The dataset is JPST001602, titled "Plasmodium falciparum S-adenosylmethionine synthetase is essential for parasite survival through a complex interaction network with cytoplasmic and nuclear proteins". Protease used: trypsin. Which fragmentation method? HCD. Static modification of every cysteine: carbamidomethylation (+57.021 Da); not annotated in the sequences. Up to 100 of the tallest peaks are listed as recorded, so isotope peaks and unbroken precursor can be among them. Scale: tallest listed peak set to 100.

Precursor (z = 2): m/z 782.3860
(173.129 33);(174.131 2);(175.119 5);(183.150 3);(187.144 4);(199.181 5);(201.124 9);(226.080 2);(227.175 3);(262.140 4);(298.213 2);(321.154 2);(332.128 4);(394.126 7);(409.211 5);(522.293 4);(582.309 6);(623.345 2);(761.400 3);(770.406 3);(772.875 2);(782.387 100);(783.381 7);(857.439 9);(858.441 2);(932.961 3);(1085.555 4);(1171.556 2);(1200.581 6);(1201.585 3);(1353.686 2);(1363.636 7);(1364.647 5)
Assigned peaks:
173.13 → a(2)
174.13 → a(2) isotope
201.12 → b(2)
262.14 → y(2)
394.13 → internal YDD
409.21 → y(3)
522.29 → y(4)
623.35 → y(5)
770.41 → y(6)
782.39 → parent++
857.44 → y(7)
858.44 → y(7) isotope
1085.56 → y(9)
1200.58 → y(10)
1201.59 → y(10) isotope
1363.64 → y(11)
1364.65 → y(11) isotope
Suggested sequence: SIYDDISFTLFDK
Reliability: very strong, 99%
Elemental formula: C73H106N14O24
Theoretical neutral mass: 1562.7504 Da
Error: +4.5 ppm
Backbone bonds with an ion: 9 of 12
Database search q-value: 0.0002
Precursor neutral mass: 1562.757 Da
Order not shown by the fragments: S1-I2, D5-I6, D12-K13